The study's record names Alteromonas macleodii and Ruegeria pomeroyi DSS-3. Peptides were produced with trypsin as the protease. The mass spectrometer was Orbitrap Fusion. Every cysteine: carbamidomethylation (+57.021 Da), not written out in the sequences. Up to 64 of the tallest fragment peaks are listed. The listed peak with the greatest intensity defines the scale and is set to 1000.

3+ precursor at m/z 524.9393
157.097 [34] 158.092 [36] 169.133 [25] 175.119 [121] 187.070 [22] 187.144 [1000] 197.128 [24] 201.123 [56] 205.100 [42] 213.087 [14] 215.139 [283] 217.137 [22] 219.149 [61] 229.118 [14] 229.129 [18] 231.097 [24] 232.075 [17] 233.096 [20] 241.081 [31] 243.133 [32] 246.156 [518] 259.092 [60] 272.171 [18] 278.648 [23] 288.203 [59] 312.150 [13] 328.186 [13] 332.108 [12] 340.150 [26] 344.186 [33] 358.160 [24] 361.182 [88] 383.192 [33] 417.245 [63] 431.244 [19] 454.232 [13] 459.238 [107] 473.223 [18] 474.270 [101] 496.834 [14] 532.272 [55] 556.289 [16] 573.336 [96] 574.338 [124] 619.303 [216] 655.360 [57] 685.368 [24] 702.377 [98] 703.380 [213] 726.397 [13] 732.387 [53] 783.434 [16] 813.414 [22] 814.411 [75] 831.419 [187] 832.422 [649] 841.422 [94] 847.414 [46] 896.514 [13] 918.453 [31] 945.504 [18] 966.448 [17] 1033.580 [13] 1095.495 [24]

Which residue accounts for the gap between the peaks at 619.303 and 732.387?
The peaks are 113.084 apart, matching leucine or isoleucine (L/I) with residue mass 113.084.

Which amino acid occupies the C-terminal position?
Arginine, written R.

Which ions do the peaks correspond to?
{"175.12": "y1+ +R", "288.20": "y2+ +L", "417.25": "y3+ +E", "532.27": "y4+ +D", "619.30": "y5+ +S", "732.39": "y6+ +I", "847.41": "y7+ +D", "918.45": "y8+ +A", "459.24": "b4+", "556.29": "b5+ +P", "278.65": "b5++", "655.36": "b6+ +V", "328.19": "b6++", "726.40": "b7+ +A", "841.42": "b8+ +D", "158.09": "y1-NH3+", "431.24": "a4+"}

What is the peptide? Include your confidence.
KVCAPVADISDELR
Certainty: 0.99

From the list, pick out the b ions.
b4, b5, b6, b7 and b8.

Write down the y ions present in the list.
y1, y2, y3, y4, y5, y6, y7 and y8.

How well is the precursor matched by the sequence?
The theoretical value, m/z 524.9399, yields a relative error of -1.1 ppm.